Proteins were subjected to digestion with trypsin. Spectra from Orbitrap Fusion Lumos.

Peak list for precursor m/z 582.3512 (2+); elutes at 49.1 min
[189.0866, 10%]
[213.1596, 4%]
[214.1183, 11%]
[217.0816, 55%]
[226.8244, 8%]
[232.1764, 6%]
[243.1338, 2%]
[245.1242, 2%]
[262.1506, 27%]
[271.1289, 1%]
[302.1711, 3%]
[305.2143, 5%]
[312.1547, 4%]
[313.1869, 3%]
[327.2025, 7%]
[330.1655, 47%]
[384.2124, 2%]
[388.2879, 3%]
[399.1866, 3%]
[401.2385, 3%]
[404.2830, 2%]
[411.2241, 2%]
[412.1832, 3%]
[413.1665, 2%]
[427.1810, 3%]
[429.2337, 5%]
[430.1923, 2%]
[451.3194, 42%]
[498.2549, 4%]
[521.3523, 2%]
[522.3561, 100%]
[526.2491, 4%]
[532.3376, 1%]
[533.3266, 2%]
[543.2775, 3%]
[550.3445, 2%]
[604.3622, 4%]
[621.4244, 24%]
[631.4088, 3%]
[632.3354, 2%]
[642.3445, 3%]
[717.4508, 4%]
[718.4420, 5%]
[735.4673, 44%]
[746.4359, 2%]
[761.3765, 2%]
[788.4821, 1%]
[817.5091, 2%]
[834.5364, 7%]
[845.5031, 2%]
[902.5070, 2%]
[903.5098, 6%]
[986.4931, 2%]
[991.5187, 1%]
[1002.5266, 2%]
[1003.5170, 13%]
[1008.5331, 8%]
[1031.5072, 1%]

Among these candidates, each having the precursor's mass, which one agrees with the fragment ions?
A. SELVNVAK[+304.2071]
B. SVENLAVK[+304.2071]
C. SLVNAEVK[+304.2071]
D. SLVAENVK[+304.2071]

Option A: SELVNVAK[+304.2071]. Compare the matched b and y ions: 10 for A, 4 for B, 1 for C and 1 for D.

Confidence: 0.99
Peak annotations:
522.36 y2+
217.08 b2+
330.17 b3+
735.47 y4+
451.32 y1+
621.42 y3+
214.12 internal VN
189.09 a2+
834.54 y5+
327.20 internal LVN
718.44 y4-NH3+
429.23 b4+
305.21 cleaved tag
526.25 b5-NH3+
213.16 internal LV
312.15 b3-H2O+
642.34 b6+
401.24 a4+
543.28 b5+
302.17 a3+
313.19 internal VNV
817.51 y5-NH3+
411.22 b4-H2O+
243.13 internal EL